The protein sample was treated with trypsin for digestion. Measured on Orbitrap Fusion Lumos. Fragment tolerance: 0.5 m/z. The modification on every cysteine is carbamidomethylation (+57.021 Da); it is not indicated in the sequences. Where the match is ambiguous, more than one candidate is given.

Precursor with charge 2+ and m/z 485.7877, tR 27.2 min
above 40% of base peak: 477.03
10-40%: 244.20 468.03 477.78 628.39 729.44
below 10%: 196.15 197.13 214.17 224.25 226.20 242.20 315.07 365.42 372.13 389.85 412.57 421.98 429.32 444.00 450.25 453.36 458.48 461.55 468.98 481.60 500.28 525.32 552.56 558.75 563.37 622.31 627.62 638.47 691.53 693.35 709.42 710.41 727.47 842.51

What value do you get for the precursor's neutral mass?
M = (m/z − 1.00728) × 2 = 969.561 Da.

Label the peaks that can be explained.
244.20 (y2 +PK) | 429.32 (y4 +NA) | 500.28 (y5 +A) | 628.39 (y6 +K) | 729.44 (y7 +T) | 365.42 (y7++) | 842.51 (y8 +L) | 242.20 (b2 +QL) | 727.47 (b7) | 226.20 (y2-H2O) | 224.25 (b2-H2O) | 453.36 (b4-H2O) | 525.32 (b5-NH3) | 638.47 (b6-H2O) | 709.42 (b7-H2O) | 214.17 (a2) | 477.03 (parent-H2O++)

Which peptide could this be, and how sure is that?
QLTKANAPK
Estimated probability: 99%
Next best: -